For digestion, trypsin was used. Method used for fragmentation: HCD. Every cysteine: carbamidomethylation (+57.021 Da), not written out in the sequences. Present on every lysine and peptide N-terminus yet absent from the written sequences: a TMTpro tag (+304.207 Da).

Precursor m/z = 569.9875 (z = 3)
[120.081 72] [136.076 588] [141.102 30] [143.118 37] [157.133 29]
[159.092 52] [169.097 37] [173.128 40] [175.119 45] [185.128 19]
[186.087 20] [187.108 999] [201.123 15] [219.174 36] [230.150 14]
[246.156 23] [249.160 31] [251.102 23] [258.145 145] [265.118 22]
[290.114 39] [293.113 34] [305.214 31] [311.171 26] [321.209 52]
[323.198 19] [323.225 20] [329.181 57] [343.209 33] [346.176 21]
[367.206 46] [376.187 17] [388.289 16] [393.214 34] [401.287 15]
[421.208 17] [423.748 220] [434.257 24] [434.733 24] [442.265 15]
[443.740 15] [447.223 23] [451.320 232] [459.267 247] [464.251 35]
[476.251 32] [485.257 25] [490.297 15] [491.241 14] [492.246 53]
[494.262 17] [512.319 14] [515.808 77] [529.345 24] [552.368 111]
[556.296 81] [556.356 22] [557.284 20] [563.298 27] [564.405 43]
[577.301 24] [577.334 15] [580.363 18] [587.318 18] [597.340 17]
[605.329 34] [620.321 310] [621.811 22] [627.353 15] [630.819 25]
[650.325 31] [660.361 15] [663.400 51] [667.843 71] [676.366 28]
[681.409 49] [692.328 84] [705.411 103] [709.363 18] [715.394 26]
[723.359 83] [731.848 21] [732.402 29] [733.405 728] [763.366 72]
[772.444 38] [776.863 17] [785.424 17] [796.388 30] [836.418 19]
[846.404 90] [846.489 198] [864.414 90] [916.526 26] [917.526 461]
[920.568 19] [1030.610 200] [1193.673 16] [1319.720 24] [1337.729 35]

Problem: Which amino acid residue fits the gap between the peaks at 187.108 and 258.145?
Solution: The separation is 71.037, consistent with alanine (A) at residue mass 71.037.

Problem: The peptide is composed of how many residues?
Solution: It contains 14 residues.

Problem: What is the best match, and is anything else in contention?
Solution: EEGILALYSGIAPA [confident]

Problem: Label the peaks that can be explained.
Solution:
187.108,y2
258.145,y3
434.257,b1
563.298,b2
620.321,b3
733.405,b4
846.489,b5
917.526,b6
1030.610,b7
1193.673,b8
1337.729,b10
169.097,y2-H2O
715.394,b4-H2O
1319.720,b10-H2O
705.411,a4
157.133,int. LA-CO
185.128,int. LA
251.102,int. YS
329.181,int. SGIA
421.208,int. LYSG
136.076,immonium Y
305.214,intact tag

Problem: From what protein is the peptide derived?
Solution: Brain mitochondrial carrier protein 1 (Slc25a14, Q9Z2B2), residues 97 to 110.

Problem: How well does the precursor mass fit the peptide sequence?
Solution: Calculated m/z: 569.9878; error: -0.5 ppm.